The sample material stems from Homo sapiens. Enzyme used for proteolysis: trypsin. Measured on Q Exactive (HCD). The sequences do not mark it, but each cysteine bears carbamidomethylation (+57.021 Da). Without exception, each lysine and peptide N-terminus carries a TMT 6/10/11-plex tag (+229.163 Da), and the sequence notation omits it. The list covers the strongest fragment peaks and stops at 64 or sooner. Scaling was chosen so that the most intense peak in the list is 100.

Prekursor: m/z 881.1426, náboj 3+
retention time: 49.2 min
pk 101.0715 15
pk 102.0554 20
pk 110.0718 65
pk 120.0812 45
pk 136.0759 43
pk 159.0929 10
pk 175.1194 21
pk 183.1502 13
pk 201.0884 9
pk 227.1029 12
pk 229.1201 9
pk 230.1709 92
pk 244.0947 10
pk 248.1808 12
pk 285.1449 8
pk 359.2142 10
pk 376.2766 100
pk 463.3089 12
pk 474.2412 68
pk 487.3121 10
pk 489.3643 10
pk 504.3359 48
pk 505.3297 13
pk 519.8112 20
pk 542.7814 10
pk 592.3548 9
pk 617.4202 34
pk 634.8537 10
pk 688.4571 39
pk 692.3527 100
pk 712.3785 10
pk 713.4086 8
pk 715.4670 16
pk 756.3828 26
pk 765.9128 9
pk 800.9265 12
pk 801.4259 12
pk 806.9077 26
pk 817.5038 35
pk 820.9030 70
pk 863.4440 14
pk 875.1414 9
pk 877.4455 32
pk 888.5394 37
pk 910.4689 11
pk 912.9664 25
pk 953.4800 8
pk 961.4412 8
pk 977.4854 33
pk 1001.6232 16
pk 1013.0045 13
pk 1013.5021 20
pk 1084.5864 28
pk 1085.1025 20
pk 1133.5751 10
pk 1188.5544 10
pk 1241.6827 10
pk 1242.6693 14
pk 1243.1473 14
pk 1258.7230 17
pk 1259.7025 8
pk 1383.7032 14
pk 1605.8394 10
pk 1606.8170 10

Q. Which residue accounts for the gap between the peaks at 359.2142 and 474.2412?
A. The two peaks differ by 115.0270; this matches aspartate (D), residue mass 115.0269.

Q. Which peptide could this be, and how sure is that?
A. EDVRPEEIADQELAEALQK
Estimated probability: 99%

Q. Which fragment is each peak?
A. 692.3527 is b10++ | 376.2766 is y1 | 230.1709 is intact tag | 820.9030 is b12++ | 474.2412 is b2 | 504.3359 is y2 | 688.4571 is y4 | 888.5394 is y6 | 817.5038 is y5 | 617.4202 is y3 | 977.4854 is b15++ | 877.4455 is b13++ | 1084.5864 is y17++ | 756.3828 is b11++ | 912.9664 is b14++ | 102.0554 is imm E | 1013.5021 is b16++ isotope | 1258.7230 is y9 | 1001.6232 is y7 | 101.0715 is imm Q | 1383.7032 is b10 | 1013.0045 is b16++ | 227.1029 is int PE | 712.3785 is b4-NH3 | 542.7814 is b7++ | 487.3121 is y2-NH3 | 244.0947 is int DQ | 359.2142 is b1 | 1133.5751 is b18++ | 201.0884 is int AE | 875.1414 is precursor-H2O+++

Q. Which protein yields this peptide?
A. Protein DDI1 homolog 2 (DDI2, Q5TDH0), residues 371 to 389.